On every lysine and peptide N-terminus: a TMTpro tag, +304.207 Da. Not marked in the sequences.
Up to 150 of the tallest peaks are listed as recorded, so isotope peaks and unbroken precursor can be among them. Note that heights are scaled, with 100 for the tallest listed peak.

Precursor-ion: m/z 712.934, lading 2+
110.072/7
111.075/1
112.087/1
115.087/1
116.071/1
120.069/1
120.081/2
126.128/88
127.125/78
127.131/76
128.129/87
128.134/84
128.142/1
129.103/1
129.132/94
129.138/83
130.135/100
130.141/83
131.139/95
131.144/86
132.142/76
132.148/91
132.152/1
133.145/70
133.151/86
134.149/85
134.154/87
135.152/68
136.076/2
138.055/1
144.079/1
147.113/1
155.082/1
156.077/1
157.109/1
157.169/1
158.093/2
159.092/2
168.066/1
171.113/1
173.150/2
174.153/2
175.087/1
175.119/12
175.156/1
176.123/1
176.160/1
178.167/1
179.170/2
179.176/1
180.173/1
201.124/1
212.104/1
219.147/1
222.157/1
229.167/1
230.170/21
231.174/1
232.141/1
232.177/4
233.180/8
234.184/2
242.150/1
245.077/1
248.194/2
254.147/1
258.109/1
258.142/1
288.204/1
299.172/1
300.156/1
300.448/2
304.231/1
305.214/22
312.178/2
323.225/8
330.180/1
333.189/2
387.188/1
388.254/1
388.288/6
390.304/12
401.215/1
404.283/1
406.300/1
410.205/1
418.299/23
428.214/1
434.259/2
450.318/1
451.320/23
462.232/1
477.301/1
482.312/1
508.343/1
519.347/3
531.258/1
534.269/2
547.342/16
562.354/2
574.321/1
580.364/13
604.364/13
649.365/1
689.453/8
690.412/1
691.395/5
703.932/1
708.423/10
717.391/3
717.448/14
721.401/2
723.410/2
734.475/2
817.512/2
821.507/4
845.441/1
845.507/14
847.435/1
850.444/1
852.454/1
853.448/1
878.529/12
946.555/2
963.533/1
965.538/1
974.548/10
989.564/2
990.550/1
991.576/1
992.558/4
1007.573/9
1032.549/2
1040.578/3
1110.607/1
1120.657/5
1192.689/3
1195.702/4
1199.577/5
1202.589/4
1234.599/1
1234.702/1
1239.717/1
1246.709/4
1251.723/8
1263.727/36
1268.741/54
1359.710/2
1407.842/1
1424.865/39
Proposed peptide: LEGLQEK (prob. 0.99)
Share of listed intensity explained: 86% | Backbone bonds with an ion: 6 of 6 | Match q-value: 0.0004 | Protein: Endothelial cell-selective adhesion molecule (ESAM, Q96AP7) | Position in protein: 113-119 | Observed mass: 1423.853 Da | Stretches of unproven order: none
Explained peaks:
126.13	reporter
127.13	reporter
127.13	reporter
128.13	reporter
128.13	reporter
128.14	reporter
129.13	reporter
129.14	reporter
130.14	reporter
130.14	reporter
131.14	reporter
131.14	reporter
132.14	reporter
132.15	reporter
132.15	reporter
133.15	reporter
133.15	reporter
134.15	reporter
134.15	reporter
135.15	reporter
299.17	internal-GLQ
300.16	internal-EGL
305.21	intact tag
390.30	a_1
418.30	b_1
428.21	internal-EGLQ
451.32	y_1
519.35	a_2
547.34	b_2
562.35	y_2-18
580.36	y_2
604.36	b_3
689.45	a_4
690.41	y_3-18
691.40	y_3-17
703.93	prec-18^2
708.42	y_3
717.45	b_4
817.51	a_5
821.51	y_4
845.51	b_5
878.53	y_5
946.56	a_6
974.55	b_6
989.56	y_6-18
990.55	y_6-17
1007.57	y_6
1424.87	prec

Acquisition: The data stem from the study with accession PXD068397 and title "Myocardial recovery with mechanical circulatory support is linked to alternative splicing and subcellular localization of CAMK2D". The analysed material came from Homo sapiens. Protein cleavage by trypsin. The instrument used was Q Exactive HF-X. Where isotope peaks gave a fragment's charge, it was converted to its singly charged m/z.